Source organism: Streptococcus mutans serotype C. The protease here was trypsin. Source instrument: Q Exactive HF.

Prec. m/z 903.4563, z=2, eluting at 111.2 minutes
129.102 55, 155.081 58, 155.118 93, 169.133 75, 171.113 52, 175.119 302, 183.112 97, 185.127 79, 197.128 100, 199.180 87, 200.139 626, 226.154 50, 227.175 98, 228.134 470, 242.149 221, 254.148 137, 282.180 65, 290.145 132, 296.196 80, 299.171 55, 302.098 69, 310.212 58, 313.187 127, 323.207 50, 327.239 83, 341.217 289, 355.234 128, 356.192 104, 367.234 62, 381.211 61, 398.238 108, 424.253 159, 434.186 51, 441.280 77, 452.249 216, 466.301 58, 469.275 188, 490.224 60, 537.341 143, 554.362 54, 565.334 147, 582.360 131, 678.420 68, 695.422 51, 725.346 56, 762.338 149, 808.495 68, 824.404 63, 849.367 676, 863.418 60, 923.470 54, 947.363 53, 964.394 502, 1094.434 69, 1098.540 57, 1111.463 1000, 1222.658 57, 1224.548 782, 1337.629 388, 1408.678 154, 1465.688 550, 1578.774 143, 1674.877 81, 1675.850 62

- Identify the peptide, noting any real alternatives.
  NLLGALLFDSGNTAEDR
Confidence: near certain

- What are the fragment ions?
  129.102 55 unknown, 155.081 58 unknown, 155.118 93 unknown, 169.133 75 unknown, 171.113 52 int. LG, 175.119 302 y1, 183.112 97 unknown, 185.127 79 int. AL, 197.128 100 unknown, 199.180 87 int. LL-28, 200.139 626 a2, 226.154 50 unknown, 227.175 98 int. LL, 228.134 470 b2, 242.149 221 int. LGA, 254.148 137 unknown, 282.180 65 unknown, 290.145 132 y2, 296.196 80 unknown, 299.171 55 unknown, 302.098 69 unknown, 310.212 58 unknown, 313.187 127 unknown, 323.207 50 b3-18, 327.239 83 unknown, 341.217 289 b3, 355.234 128 int. LLGA, 356.192 104 unknown, 367.234 62 unknown, 381.211 61 b4-17, 398.238 108 b4, 424.253 159 unknown, 434.186 51 unknown, 441.280 77 a5, 452.249 216 b5-17, 466.301 58 unknown, 469.275 188 b5, 490.224 60 y4, 537.341 143 unknown, 554.362 54 a6, 565.334 147 b6-17, 582.360 131 b6, 678.420 68 b7-17, 695.422 51 unknown, 725.346 56 unknown, 762.338 149 y7, 808.495 68 unknown, 824.404 63 unknown, 849.367 676 y8, 863.418 60 unknown, 923.470 54 unknown, 947.363 53 y9-17, 964.394 502 y9, 1094.434 69 y10-17, 1098.540 57 unknown, 1111.463 1000 y10, 1222.658 57 unknown, 1224.548 782 y11, 1337.629 388 y12, 1408.678 154 y13, 1465.688 550 y14, 1578.774 143 y15, 1674.877 81 unknown, 1675.850 62 unknown